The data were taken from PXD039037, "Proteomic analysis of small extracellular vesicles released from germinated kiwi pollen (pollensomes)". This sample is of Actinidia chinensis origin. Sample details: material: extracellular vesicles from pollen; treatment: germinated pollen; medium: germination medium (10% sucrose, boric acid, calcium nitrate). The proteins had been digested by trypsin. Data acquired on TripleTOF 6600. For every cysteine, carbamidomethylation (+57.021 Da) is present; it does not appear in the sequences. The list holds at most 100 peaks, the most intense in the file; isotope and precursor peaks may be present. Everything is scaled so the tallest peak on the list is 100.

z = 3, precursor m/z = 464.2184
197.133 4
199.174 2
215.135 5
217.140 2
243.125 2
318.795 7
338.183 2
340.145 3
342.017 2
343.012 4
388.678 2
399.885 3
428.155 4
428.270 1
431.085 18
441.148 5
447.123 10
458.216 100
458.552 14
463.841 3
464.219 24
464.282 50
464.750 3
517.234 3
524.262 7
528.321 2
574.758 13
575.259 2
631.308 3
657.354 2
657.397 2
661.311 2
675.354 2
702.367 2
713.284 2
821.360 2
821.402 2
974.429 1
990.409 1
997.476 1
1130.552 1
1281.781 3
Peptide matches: {"EIDEKDHWYR": "near certain, 99%"}
PTMs: none; Chemical formula: C62H87N17O20; Precursor mass error: +1.5 ppm; Share of listed intensity explained: 55%; Stretches of unproven order: D3-K5, Y9-R10
Ions assigned: 458.216 [precursor-18^3+], 464.219 [precursor^3+], 458.552 [precursor-18^3+ 13C], 574.758 [y8^2+], 524.262 [y3], 215.135 [a2], 340.145 [b3-18], 631.308 [y9^2+], 338.183 [y2], 388.678 [y5^2+], 575.259 [y8^2+ 13C], 661.311 [y4]